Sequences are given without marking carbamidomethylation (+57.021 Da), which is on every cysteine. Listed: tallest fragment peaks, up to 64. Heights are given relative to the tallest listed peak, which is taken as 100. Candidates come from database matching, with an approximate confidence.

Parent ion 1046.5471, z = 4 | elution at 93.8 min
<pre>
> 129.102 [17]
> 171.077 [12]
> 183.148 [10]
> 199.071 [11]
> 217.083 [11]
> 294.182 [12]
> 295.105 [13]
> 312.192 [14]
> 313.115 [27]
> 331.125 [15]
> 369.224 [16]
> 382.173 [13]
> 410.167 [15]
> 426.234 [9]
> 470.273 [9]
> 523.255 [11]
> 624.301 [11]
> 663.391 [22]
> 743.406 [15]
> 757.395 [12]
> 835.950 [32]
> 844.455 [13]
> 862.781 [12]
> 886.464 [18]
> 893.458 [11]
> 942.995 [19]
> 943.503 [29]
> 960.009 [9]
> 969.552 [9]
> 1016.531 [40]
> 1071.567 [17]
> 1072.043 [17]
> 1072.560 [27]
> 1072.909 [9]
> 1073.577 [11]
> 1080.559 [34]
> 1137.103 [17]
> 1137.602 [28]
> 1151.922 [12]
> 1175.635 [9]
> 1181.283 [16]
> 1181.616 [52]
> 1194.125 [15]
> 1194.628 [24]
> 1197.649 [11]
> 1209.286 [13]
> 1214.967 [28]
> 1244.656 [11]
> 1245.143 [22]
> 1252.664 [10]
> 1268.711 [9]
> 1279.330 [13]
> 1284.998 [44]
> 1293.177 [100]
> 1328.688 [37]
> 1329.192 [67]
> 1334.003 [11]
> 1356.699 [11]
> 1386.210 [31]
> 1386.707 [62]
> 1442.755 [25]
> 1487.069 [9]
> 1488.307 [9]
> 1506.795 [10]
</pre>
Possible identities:
1. ESNPLTAQQTTKLDAPTNLQFVN[+0.9840]ETDRTVLVTWTPPR - firm
Modified residues: deamidation on N23; Formula: C183H292N50O62; Theoretical neutral mass: 4182.1233 Da; Precursor error: +8.6 ppm; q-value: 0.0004; Taxon: Mus musculus; Measured neutral mass: 4182.159 Da; Order not fixed by the main ion series: E1-S2, A7-T11, E24-D26, R27-V29, L30-V31, T32-W33, P35-R37
Explained peaks: y3 369.224, y4 470.273, y6 757.395, y8 969.552, y11 2+ 663.391, y14 2+ 835.950, y15 2+ 893.458, y16 2+ 942.995, y17 2+ 1016.531, y18 2+ 1080.559, y19 2+ 1137.103, y20 2+ 1194.125, y21 2+ 1244.656, y22 2+ 1293.177, y23 2+ 1328.688, y24 2+ 1386.210, y25 2+ 1442.755, y26 2+ 1506.795, y31 3+ 1181.283, y32 3+ 1214.967, y33 3+ 1252.664, y34 3+ 1284.998, b2 217.083, b3 331.125, y18-NH3 2+ 1072.043, b2-H2O 199.071, b3-H2O 313.115, b4-H2O 410.167, b5-H2O 523.255, b6-H2O 624.301, internal PLT-H2O 294.182, internal PLT 312.192, internal NPLT 426.234, y16 2+ isotope 943.503, y19 2+ isotope 1137.602, y31 3+ isotope 1181.616, y20 2+ isotope 1194.628, y23 2+ isotope 1329.192, y24 2+ isotope 1386.707

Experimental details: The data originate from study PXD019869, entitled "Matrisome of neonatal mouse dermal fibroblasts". The sample under study is from Mus musculus. The protein sample was treated with trypsin for digestion. Spectra from LTQ Orbitrap Velos.